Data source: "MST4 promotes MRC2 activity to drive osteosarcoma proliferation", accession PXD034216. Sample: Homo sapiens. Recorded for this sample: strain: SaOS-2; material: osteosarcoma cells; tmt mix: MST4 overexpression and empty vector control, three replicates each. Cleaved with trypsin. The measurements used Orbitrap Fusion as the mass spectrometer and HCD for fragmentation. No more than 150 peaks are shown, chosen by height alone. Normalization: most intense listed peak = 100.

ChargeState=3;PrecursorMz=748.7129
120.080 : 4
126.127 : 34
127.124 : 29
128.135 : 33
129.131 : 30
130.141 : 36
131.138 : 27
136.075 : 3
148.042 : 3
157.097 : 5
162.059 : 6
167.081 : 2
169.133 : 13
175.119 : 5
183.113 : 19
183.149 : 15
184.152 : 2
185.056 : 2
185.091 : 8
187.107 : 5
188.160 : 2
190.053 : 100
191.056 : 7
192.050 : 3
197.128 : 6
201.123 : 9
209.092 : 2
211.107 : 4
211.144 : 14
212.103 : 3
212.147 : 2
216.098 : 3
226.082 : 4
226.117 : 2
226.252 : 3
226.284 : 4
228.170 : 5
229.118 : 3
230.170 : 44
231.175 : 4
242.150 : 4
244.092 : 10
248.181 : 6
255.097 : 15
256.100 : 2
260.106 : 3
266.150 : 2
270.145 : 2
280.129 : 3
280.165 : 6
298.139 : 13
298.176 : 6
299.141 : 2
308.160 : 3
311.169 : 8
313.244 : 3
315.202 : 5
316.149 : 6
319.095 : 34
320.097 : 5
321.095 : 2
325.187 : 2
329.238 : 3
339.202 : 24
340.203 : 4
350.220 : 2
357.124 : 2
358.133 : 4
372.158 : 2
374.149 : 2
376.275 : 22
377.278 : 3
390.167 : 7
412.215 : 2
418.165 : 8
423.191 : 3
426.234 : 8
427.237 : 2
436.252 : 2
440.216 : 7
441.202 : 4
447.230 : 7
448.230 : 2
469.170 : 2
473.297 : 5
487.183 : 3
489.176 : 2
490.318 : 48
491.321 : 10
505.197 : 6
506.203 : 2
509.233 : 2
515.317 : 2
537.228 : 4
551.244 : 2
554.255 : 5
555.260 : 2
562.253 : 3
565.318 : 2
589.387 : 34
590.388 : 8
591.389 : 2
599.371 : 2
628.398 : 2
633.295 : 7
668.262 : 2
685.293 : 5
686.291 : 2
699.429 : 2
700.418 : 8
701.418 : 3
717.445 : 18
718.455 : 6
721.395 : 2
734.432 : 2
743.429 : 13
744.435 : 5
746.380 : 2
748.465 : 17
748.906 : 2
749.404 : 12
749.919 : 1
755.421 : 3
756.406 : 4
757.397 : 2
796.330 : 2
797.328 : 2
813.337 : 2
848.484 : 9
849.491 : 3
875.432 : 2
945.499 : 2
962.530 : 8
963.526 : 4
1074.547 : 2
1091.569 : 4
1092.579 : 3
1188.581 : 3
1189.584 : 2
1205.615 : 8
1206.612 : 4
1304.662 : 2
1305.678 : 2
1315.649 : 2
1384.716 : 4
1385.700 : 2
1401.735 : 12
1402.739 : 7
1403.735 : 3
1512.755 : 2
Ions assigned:
* 376.275 = y1
* 490.318 = y2
* 589.387 = y3
* 717.445 = y4
* 848.484 = y5
* 962.530 = y6
* 1091.569 = y7
* 1205.615 = y8
* 1401.735 = y10
* 190.053 = b1
* 319.095 = b2
* 418.165 = b3
* 505.197 = b4
* 699.429 = y4-H2O
* 700.418 = y4-NH3
* 945.499 = y6-NH3
* 1074.547 = y7-NH3
* 1188.581 = y8-NH3
* 1384.716 = y10-NH3
* 1512.755 = y11-NH3
* 255.097 = b2-CH4SO
* 487.183 = b4-H2O
* 162.059 = a1
* 390.167 = a3
* 157.097 = int SP-CO
* 167.081 = int SP-H2O
* 169.133 = int PV-CO
* 183.149 = int PL-CO
* 185.091 = int SP
* 187.107 = int VS
* 197.128 = int PV
* 201.123 = int EV-CO
* 211.107 = int EV-H2O
* 211.144 = int PL
* 216.098 = int NE-CO
* 226.082 = int NE-H2O
* 226.117 = int QP
* 229.118 = int EV
* 242.150 = int LQ
* 244.092 = int NE
* 260.106 = int MQ
* 280.165 = int SPL-H2O
* 298.139 = int EVS-H2O
* 298.176 = int SPL
* 311.169 = int PVN
* 316.149 = int EVS
* 325.187 = int QPV
* 339.202 = int PLQ
* 358.133 = int NEN
* 374.149 = int NMQ
* 426.234 = int SPLQ
* 436.252 = int PLQP
* 440.216 = int PVNE
* 489.176 = int NENM
* 554.255 = int PVNEN
* 685.293 = int PVNENM
* 230.170 = whole tag
* 126.127 = tag reporter
* 127.124 = tag reporter
* 128.135 = tag reporter
* 129.131 = tag reporter
* 130.141 = tag reporter
* 131.138 = tag reporter
* 184.152 = int PL-CO 13C
* 191.056 = b1 13C
* 212.147 = int PL 13C
* 231.175 = whole tag 13C
* 256.100 = b2-CH4SO 13C
* 299.141 = int EVS-H2O 13C
* 320.097 = b2 13C
* 340.203 = int PLQ 13C
* 377.278 = y1 13C
* 427.237 = int SPLQ 13C
* 491.321 = y2 13C
* 506.203 = b4 13C
* 555.260 = int PVNEN 13C
* 590.388 = y3 13C
* 591.389 = y3 13C2
* 686.291 = int PVNENM 13C
* 701.418 = y4-NH3 13C
* 718.455 = y4 13C
* 849.491 = y5 13C
* 963.526 = y6 13C
* 1092.579 = y7 13C
* 1189.584 = y8-NH3 13C
* 1206.612 = y8 13C
* 1402.739 = y10 13C
* 1403.735 = y10 13C2
Hits:
  (+42.01)-M(+15.99)EVSPLQPVNENMQVNK(+229.16) [0.99]
Mods: acetylation on the N-terminus, oxidation on M1 and a TMT 6/10/11-plex tag on K17; Chemical formula: C92[13C]4H159N24[15N]O32S2; Calculated monoisotopic mass: 2243.1129 Da; Precursor error: +1.8 ppm; Protein match: DNA topoisomerase 2-alpha (TOP2A, P11388); Stretches of unproven order: P5-Q7, P8-V9